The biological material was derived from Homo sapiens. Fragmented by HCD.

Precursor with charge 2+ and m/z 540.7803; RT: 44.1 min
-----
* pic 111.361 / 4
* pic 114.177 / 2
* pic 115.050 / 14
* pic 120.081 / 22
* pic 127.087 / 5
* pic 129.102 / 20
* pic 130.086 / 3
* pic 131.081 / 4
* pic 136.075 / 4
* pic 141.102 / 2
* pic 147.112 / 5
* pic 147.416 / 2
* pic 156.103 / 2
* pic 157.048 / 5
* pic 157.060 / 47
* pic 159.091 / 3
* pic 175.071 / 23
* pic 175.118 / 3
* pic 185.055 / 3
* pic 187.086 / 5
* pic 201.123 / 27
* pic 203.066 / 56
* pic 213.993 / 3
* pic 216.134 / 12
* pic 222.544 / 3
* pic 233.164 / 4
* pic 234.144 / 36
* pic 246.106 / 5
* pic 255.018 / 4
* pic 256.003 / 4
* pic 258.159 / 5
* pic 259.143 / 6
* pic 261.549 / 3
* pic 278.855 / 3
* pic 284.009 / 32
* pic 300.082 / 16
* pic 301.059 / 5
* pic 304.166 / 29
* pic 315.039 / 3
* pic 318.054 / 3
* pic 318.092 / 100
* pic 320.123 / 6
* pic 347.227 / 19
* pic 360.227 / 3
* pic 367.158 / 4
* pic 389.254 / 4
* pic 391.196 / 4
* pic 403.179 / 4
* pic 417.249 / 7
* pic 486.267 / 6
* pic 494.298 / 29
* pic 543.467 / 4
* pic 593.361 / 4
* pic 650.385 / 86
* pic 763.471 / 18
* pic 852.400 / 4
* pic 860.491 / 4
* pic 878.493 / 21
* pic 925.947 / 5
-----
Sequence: SDDIGVFLSK (almost certain)
PTMs: none
Chemical formula: C48H77N11O17
Precursor mass error: -3.6 ppm
Matched intensity: 71%
Protein: Recombining binding protein suppressor of hairless (RBPJ, Q06330)
Protein's organism: Homo sapiens
Neutral mass: 1079.546 Da
Residues the ladder does not order: S1-D2
Peaks accounted for: 147.112 (y1), 234.144 (y2), 347.227 (y3), 494.298 (y4), 593.361 (y5), 650.385 (y6), 763.471 (y7), 878.493 (y8), 203.066 (b2), 318.092 (b3), 129.102 (y1-H2O), 130.086 (y1-NH3), 216.134 (y2-H2O), 860.491 (y8-H2O), 185.055 (b2-H2O), 300.082 (b3-H2O), 175.071 (a2), 201.123 (internal-LS), 304.166 (internal-GVF), 360.227 (internal-VFL), 417.249 (internal-IGVF), 120.081 (F immonium)